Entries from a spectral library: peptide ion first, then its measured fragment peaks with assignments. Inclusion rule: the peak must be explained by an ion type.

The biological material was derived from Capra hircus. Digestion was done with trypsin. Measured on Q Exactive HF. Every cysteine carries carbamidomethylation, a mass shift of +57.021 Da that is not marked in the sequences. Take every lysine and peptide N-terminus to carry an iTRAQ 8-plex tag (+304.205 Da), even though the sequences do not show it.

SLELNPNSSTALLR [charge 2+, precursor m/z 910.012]
112.087	62	imm. R-NH3
158.093	76	y1-NH3
175.119	581	y1
212.103	130	internal-NP
271.178	85	y2-NH3
281.125	49	internal-PNS-H2O
288.204	79	y2
299.134	133	internal-PNS
305.210	68	intact tag
364.246	102	a1
392.241	578	b1
401.288	52	y3
472.323	115	y4
477.330	150	a2
487.313	139	b2-H2O
505.323	231	b2
573.371	70	y5
606.374	202	a3
634.368	634	b3
660.402	87	y6
719.454	63	a4
747.446	361	b4
843.487	68	b5-H2O
844.453	122	y8-NH3
861.495	536	b5
901.005	55	precursor-H2O++
941.504	101	y9-NH3
958.532	900	y9
1055.558	127	b7-NH3
1072.576	464	b7
1185.662	468	y11
1296.692	58	y12-H2O
1314.702	285	y12
1427.786	320	y13
1514.818	999	b12-NH3
Est. probability: 99%

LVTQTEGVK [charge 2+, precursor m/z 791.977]
390.296	178	a1
418.291	999	b1
451.315	478	y1
489.361	87	a2
517.361	417	b2
607.403	154	y3
618.409	126	b3
746.460	211	b4
837.501	161	y5
847.517	85	b5
976.568	79	b6
1033.568	137	b7
1066.599	94	y7
1132.637	96	b8
Est. probability: 90%

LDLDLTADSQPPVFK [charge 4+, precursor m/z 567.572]
101.071	162	imm. Q
145.098	158	internal-TA-CO
169.133	260	internal-PV-CO
173.092	103	internal-TA
175.072	40	internal-DS-CO
185.056	49	internal-DS-H2O
187.072	89	internal-AD
195.113	71	internal-PP
197.128	175	internal-PV
201.124	153	internal-DL-CO
203.067	85	internal-DS
216.098	60	internal-SQ
229.119	116	internal-DL
294.182	123	internal-PPV
299.696	38	y2++
344.146	73	internal-DLD
397.755	133	y4++
418.293	373	b1
446.282	425	y5++
451.314	555	y1
533.318	764	b2
598.381	580	y2
646.401	131	b3
697.453	121	y3
761.430	999	b4
794.503	241	y4
874.503	151	b5
891.557	243	y5
957.551	67	b6-H2O
Est. probability: 99%